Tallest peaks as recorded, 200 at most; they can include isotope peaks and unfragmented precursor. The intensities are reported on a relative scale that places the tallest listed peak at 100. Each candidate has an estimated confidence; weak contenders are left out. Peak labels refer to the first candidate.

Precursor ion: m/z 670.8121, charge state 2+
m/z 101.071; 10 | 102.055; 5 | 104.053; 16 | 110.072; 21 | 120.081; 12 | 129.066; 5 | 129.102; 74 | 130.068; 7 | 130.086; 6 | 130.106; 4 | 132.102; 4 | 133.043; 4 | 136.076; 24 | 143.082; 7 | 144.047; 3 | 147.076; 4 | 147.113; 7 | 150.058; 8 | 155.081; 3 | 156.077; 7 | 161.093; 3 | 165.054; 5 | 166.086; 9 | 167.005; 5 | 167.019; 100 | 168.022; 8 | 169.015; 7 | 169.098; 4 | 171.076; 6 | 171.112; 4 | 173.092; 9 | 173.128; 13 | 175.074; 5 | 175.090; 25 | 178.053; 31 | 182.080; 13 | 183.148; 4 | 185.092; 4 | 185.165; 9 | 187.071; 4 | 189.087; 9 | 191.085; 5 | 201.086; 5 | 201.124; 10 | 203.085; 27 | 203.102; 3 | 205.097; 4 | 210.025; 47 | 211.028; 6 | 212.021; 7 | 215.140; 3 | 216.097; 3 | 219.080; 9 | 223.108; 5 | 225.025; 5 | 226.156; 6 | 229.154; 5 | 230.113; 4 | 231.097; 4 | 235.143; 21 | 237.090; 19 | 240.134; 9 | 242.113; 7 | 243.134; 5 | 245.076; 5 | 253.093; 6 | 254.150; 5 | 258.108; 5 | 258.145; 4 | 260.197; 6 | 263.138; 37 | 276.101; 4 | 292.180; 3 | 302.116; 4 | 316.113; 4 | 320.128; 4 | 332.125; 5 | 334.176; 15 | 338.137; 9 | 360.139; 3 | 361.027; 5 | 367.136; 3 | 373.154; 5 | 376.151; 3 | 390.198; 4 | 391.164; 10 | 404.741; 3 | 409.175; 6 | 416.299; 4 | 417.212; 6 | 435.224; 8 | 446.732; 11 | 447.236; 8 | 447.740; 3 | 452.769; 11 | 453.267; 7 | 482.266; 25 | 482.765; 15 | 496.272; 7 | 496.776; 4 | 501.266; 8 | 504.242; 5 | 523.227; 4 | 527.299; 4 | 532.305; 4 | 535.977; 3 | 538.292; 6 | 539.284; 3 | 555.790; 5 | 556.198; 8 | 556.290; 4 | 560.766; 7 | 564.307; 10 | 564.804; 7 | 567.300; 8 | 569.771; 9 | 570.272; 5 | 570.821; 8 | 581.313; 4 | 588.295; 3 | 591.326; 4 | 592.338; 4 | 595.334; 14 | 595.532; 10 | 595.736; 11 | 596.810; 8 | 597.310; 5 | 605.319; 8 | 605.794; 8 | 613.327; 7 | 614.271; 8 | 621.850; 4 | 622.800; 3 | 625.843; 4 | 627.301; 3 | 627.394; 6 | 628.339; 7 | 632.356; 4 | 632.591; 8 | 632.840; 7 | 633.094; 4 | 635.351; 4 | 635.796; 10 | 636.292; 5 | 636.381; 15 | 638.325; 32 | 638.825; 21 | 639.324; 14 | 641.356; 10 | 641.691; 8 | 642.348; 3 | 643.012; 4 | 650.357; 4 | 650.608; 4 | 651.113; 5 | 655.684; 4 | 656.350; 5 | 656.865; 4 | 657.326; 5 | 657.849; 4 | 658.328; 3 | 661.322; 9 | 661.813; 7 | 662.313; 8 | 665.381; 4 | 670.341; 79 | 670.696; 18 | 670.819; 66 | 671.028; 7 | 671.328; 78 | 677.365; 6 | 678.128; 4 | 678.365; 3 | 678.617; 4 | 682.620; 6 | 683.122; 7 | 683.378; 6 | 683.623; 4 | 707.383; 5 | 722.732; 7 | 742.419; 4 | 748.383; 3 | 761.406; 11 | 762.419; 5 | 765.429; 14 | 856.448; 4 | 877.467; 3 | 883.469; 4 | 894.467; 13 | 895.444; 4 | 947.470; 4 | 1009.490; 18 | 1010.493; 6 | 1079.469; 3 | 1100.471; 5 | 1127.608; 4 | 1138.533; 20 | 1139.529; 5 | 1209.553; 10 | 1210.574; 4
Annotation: y1 +L at 132.102, y2 +K at 260.197, y3 +R at 416.299, y5 +GY at 636.381, y6 +E at 765.429, y7 +E at 894.467, y8 +D at 1009.490, y9 +E at 1138.533, y9++ at 569.771, b2 +MA at 203.085, b3 +E at 332.125, y9-H2O++ at 560.766, a2 at 175.090, precursor-H2O++ at 661.813, imm(E) at 102.055, imm(M) at 104.053, imm(Y) at 136.076, y9++ M+1 at 570.272, precursor-H2O++ M+1 at 662.313, y8 M+1 at 1010.493, y9 M+1 at 1139.529
Possible sequences:
1) MAEDEEGYRKL, near certain
Chemical formula: C56H89N15O21S; Matched intensity: 13%; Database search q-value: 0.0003

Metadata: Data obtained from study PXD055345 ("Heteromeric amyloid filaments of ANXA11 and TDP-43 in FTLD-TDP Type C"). The sample originates from Homo sapiens. Sample conditions: material: prefrontal cortex, sarkosyl-insoluble filament extract; clinical group: FTLD-TDP type C; extract: sarkosyl-insoluble, chymotrypsin digest; fraction: 1. Proteins were subjected to digestion with chymotrypsin. Recorded with HCD fragmentation (instrument: Q Exactive Plus).